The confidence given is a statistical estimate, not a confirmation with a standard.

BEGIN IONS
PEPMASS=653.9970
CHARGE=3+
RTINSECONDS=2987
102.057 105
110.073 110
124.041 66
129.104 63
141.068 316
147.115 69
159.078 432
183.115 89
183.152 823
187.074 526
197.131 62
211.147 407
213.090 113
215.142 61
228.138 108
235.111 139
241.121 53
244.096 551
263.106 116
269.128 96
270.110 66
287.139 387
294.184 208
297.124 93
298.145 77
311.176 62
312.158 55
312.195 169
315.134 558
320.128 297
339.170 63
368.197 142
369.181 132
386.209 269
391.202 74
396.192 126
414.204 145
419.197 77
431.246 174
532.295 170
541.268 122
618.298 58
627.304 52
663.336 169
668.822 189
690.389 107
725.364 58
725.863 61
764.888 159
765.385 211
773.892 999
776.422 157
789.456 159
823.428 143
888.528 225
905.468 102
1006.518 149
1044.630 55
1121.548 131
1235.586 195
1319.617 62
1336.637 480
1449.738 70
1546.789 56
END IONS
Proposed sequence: GEGAVPITNDTELMTHFK 0.99
Modifications: none; Formula: C85H134N22O29S; Error: +14.5 ppm; Explained intensity: 77%; Cleavages seen: 16 of 17; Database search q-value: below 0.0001; Observed mass: 1958.969 Da
Assignments: 773.892 y13++; 183.152 internal-PI-CO; 315.134 b4; 244.096 b3; 187.074 b2; 1336.637 y11; 159.078 a2; 211.147 internal-PI; 287.139 a4; 386.209 a5; 765.385 y13-NH3++; 294.184 y2; 1235.586 y10; 668.822 y11++; 431.246 y3; 532.295 y4; 312.195 internal-PIT; 663.336 y5; 764.888 y13-H2O++; 776.422 y6; 1006.518 y8; 414.204 b5; 823.428 y14++; 1121.548 y9; 396.192 b5-H2O; 541.268 internal-PITND; 110.073 H immonium; 228.138 internal-GAV; 102.057 E immonium; 905.468 y7; 297.124 b4-H2O; 147.115 y1; 129.104 y1-H2O; 1319.617 y11-NH3; 197.131 internal-VP; 725.863 y12++ 13C; 215.142 internal-IT; 618.298 y10++; 725.364 y12++; 1546.789 y13
Probable co-eluting peptide: DFGVVVTNASGLK, charge 2, m/z 653.86; its peaks: 263.106 b2; 320.128 b3; 419.197 b4; 690.389 y7; 789.456 y8; 888.528 y9

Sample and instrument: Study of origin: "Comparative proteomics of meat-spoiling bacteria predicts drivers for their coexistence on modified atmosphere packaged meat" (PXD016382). Experimental condition: material: bacterial cells; medium: meat simulation medium; time: exponential growth phase. Protease for the digest: trypsin. The fragmentation method was HCD, and the measurements were made on Q Exactive HF-X.